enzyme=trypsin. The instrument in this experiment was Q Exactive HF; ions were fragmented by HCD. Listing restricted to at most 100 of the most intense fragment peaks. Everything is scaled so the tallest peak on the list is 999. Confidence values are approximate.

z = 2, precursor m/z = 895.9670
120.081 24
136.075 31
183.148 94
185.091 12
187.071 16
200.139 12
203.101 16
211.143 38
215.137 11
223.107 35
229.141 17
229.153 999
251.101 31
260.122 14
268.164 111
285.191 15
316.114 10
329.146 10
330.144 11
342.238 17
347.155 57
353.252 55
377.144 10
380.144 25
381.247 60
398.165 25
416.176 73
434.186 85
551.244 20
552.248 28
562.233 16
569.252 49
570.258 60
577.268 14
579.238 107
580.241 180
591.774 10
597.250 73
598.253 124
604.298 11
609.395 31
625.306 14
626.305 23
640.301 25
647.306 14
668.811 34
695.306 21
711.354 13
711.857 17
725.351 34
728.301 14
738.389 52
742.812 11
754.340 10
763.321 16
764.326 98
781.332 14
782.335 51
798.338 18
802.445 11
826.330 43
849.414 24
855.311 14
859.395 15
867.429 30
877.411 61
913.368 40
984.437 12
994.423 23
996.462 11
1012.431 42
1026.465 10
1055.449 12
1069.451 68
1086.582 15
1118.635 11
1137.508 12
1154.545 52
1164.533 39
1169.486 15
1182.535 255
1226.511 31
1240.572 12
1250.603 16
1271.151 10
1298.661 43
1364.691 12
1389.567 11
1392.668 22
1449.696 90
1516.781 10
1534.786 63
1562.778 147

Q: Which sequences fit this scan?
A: GEEEPFHSVGLPIGLPL
Match probability: 0.99

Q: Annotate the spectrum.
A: {"229.153": "y2", "1182.535": "b11", "1562.778": "b15", "268.164": "int(GLP)", "1449.696": "b14", "1069.451": "b10", "1534.786": "a15", "381.247": "y4-H2O", "1154.545": "a11", "826.330": "b7", "1012.431": "b9", "913.368": "b8", "1164.533": "b11-H2O", "211.143": "y2-H2O", "725.351": "b14^2", "609.395": "y6", "640.301": "b12^2", "120.081": "imm F", "994.423": "b9-H2O", "1392.668": "b13", "798.338": "a7", "342.238": "y3", "187.071": "b2", "625.306": "int(PFHSVG)", "984.437": "a9", "591.774": "b11^2", "316.114": "b3"}